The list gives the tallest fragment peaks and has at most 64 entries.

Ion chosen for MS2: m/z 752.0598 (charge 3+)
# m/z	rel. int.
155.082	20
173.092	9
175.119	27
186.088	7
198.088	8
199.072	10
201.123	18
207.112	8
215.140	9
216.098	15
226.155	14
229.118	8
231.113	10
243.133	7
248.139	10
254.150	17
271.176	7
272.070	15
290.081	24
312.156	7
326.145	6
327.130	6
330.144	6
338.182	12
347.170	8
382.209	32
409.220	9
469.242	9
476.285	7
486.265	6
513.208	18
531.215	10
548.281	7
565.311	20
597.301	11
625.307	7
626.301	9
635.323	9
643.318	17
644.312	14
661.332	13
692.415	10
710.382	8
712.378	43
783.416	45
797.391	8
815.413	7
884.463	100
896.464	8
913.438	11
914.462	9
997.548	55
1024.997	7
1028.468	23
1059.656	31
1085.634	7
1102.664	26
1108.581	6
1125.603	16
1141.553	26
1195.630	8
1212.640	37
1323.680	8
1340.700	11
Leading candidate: QFANSLPGVQSQLTAFNLYR
Match probability: 99%
Formula: C102H156N28O30
Monoisotopic mass: 2253.1542 Da
Cleavages seen: 13 of 19
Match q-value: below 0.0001
Source protein: Uncharacterized protein (DPMN_099626, A0A9D4LFT4)
Residues: 20-39
Taxon: Dreissena polymorpha
Ions assigned:
mz,ion
175.119,y1+
338.182,y2+
565.311,y4+
712.378,y5+
783.416,y6+
884.463,y7+
997.548,y8+
1125.603,y9+
1212.640,y10+
1340.700,y11+
347.170,b3+
661.332,b6+
815.413,b8+
548.281,y4-NH3+
1108.581,y9-NH3+
1323.680,y11-NH3+
330.144,b3-NH3+
531.215,b5-NH3+
643.318,b6-H2O+
644.312,b6-NH3+
797.391,b8-H2O+
896.464,b9-H2O+
248.139,a2+
155.082,internal-PG
173.092,internal-TA
186.088,internal-AN
198.088,internal-QS-H2O
201.123,internal-SL
215.140,internal-LT
216.098,internal-QS
254.150,internal-PGV
382.209,internal-PGVQ
469.242,internal-PGVQS
597.301,internal-PGVQSQ

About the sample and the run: Sampled organism(s): Dreissena polymorpha. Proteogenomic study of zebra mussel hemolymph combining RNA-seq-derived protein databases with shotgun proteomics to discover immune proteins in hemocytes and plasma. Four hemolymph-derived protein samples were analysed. The digest was prepared with trypsin. Tandem mass spectra were obtained on Q Exactive.